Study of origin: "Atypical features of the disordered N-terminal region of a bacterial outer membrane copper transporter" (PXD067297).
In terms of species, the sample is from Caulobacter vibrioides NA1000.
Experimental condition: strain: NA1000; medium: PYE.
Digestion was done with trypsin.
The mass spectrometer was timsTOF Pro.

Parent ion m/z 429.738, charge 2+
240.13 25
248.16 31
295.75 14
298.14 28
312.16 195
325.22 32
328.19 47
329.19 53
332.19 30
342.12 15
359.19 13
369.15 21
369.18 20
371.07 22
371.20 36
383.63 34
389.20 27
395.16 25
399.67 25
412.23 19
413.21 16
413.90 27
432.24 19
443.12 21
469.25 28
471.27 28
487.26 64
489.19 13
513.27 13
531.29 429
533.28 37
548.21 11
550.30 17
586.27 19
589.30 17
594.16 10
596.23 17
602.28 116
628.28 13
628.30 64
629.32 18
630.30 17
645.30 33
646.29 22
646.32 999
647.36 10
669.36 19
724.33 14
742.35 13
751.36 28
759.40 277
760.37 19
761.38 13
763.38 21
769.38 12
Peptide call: VIDTTPGR (0.99)
PTMs: none
Molecular formula: C36H63N11O13
Theoretical neutral mass: 857.4607 Da
Backbone bonds with an ion: 4 of 7
Species: Caulobacter vibrioides
Fragment ions: 312.16: y3-NH3, 328.19: b3, 329.19: y3, 371.20: y7-H2O^2+, 412.23: y4-H2O, 413.21: y4-NH3, 513.27: y5-H2O, 531.29: y5, 628.30: y6-H2O, 646.32: y6, 759.40: y7